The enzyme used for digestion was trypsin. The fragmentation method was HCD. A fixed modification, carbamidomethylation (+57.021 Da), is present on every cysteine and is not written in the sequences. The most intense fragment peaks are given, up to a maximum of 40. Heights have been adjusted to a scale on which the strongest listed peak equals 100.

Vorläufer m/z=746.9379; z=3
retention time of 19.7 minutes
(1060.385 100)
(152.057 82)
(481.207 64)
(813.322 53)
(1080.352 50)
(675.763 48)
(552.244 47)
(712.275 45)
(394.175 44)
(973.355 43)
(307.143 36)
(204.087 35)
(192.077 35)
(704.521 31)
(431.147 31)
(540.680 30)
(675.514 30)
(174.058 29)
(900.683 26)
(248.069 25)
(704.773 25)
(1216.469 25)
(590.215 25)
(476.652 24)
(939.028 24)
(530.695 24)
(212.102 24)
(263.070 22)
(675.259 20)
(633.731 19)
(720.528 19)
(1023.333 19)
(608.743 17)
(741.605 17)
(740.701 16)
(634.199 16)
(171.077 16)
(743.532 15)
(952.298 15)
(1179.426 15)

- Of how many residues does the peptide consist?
  20 residues.

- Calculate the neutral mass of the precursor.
  First m/z − 1.00728, then × 3: 2237.792 Da.

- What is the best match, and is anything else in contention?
  M(ox)DPNCSCAAGVSCTCASSCK 99%

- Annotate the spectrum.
  internal PN 212.102, internal CS 248.069, b2 263.070, y2 307.143, y3 394.175, y4 481.207, y9^2 530.695, y5 552.244, y11^2 608.743, b5 634.199, y6 712.275, y7 813.322, b8 952.298, y8 973.355, b9 1023.333, y9 1060.385, b10 1080.352, b11 1179.426, y11 1216.469